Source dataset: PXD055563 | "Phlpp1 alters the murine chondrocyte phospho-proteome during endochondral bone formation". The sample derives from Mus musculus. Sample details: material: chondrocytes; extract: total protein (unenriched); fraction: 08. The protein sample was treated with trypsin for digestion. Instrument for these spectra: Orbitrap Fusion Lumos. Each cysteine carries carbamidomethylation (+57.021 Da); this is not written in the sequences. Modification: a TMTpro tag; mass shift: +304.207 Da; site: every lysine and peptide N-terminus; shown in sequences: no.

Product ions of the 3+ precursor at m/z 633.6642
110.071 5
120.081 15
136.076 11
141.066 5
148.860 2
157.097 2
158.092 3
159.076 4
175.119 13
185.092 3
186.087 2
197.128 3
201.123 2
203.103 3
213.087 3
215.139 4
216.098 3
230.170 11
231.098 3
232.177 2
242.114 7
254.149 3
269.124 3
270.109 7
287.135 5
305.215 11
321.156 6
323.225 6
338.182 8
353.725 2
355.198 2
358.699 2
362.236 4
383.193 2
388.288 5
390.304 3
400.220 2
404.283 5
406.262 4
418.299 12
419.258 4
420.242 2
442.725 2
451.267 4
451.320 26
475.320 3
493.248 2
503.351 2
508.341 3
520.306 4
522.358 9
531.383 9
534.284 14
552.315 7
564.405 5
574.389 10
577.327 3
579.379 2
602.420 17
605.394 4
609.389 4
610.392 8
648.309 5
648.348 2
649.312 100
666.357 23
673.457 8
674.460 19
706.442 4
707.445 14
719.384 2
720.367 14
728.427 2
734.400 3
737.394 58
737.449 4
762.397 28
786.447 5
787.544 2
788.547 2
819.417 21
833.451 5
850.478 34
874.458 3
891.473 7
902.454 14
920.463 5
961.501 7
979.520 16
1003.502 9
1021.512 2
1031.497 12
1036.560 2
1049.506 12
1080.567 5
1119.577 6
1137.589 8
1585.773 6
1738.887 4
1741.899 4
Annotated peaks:
175.119	y1+
338.182	y2+
451.267	y3+
552.315	y4+
666.357	y5+
737.394	y6+
850.478	y7+
979.520	y8+
1080.567	y9+
1137.589	y10+
362.236	b1+
419.258	b2+
534.284	b3+
649.312	b4+
762.397	b5+
819.417	b6+
920.463	b7+
1049.506	b8+
158.092	y1-NH3+
321.156	y2-NH3+
648.348	y5-H2O+
719.384	y6-H2O+
720.367	y6-NH3+
833.451	y7-NH3+
961.501	y8-H2O+
1119.577	y10-H2O+
902.454	b7-H2O+
1031.497	b8-H2O+
734.400	a5+
1021.512	a8+
141.066	int(GT-H2O)
159.076	int(GT)
186.087	int(AN)
197.128	int(TL-H2O)
203.103	int(TE-CO)
213.087	int(TE-H2O)
215.139	int(TL)
216.098	int(NT)
231.098	int(TE)
269.124	int(ANT-H2O)
287.135	int(ANT)
400.220	int(IANT)
136.076	Y immonium
305.215	tag ion
Proposed sequence: GGDDLGTEIANTLYR
Confidence: 99%
Molecular formula: C75[13C]7H132N20[15N]2O29
Measured neutral mass: 1897.971 Da